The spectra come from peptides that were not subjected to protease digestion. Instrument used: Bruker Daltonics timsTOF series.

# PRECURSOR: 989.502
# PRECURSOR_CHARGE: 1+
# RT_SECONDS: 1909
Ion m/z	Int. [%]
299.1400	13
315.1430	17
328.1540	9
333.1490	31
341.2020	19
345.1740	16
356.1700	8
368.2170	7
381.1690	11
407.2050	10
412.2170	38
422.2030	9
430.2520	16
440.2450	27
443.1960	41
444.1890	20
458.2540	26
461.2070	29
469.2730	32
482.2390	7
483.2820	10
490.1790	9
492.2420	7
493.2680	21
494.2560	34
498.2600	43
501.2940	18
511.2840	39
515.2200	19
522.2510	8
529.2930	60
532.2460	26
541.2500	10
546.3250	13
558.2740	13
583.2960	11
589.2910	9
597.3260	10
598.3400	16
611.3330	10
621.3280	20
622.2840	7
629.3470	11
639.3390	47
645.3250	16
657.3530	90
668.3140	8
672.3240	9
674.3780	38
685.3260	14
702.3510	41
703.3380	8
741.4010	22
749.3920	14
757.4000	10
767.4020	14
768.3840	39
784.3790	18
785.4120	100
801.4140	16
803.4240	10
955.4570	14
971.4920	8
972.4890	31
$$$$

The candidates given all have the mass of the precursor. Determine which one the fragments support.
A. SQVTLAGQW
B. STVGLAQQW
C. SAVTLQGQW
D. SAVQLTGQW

Option B. Tally of matched b and y ions: 5 for A, 11 for B, 3 for C and 3 for D.

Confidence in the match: firm
Fragment ions:
m/z 315.1430: y2-H2O
m/z 328.1540: internal-AQQ
m/z 333.1490: y2
m/z 345.1740: b4
m/z 440.2450: b5-H2O
m/z 443.1960: y3-H2O
m/z 458.2540: b5
m/z 461.2070: y3
m/z 501.2940: a6
m/z 511.2840: b6-H2O
m/z 515.2200: y4-NH3
m/z 529.2930: b6
m/z 532.2460: y4
m/z 629.3470: a7
m/z 639.3390: b7-H2O
m/z 645.3250: y5
m/z 657.3530: b7
m/z 685.3260: y6-NH3
m/z 702.3510: y6
m/z 767.4020: b8-H2O
m/z 768.3840: b8-NH3
m/z 784.3790: y7-NH3
m/z 785.4120: b8
m/z 801.4140: y7
m/z 971.4920: precursor-H2O
m/z 972.4890: precursor-NH3